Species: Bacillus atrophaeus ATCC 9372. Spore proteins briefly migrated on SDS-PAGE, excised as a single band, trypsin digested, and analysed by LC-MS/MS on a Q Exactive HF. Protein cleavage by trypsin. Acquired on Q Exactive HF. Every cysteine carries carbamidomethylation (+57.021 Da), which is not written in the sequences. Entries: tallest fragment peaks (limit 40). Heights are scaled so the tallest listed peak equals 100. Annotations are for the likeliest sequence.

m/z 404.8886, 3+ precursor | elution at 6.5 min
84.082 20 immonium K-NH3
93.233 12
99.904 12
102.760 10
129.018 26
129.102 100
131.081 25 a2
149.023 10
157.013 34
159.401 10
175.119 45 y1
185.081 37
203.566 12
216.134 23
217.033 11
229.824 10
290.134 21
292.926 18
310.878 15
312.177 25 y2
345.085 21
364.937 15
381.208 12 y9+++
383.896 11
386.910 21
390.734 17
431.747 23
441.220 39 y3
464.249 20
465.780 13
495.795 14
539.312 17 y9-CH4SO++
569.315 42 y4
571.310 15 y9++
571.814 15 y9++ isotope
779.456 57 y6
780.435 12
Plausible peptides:
1. ASKM[Oxidation]PLKEHR, probability 0.99
Molecular formula: C51H89N17O15S
Intensity explained: 37%
Bonds covered: 6 of 9
Organism: Bacillus atrophaeus
Residues the ladder does not order: S2-M4, P5-L6